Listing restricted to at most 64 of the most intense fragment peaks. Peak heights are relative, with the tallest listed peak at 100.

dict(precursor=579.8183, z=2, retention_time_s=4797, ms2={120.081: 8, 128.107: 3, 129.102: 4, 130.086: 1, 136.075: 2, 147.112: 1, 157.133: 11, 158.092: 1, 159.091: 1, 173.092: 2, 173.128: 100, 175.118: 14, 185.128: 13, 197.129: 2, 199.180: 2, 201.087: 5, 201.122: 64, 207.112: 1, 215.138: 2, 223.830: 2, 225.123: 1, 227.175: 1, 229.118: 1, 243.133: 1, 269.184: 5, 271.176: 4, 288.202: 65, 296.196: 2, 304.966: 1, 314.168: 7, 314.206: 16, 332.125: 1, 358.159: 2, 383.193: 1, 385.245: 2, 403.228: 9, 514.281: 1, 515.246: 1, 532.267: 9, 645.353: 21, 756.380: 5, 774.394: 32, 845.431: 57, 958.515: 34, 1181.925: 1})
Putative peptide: SLLAEIEDLR
Certainty: 99%
Lower-ranked matches: none close
Chemical formula: C50H87N13O18 | Bonds covered: 8 of 9 | From protein: A-kinase anchor protein 9 (Akap9, Q70FJ1) | Neutral mass: 1157.622 Da
Peak assignments: 173.128 a2; 288.202 y2; 201.122 b2; 845.431 y7; 958.515 y8; 774.394 y6; 645.353 y5; 314.206 b3; 175.118 y1; 185.128 internal LA; 157.133 internal LA-CO; 532.267 y4; 403.228 y3; 314.168 internal LAE; 201.087 internal AE; 756.380 y6-H2O; 271.176 y2-NH3; 358.159 internal IED; 199.180 internal LL-CO; 215.138 internal EI-CO; 173.092 internal AE-CO; 385.245 b4; 296.196 b3-H2O; 514.281 b5; 158.092 y1-NH3; 243.133 internal EI; 225.123 internal EI-H2O; 229.118 internal DL; 227.175 internal LL; 515.246 y4-NH3

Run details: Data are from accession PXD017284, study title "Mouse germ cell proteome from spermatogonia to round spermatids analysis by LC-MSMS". Species of origin: Mus musculus. Sample conditions: material: male germ cells; fraction: fraction 1. Proteolytic enzyme: trypsin. MS2 spectra: HCD, acquired on Q Exactive HF.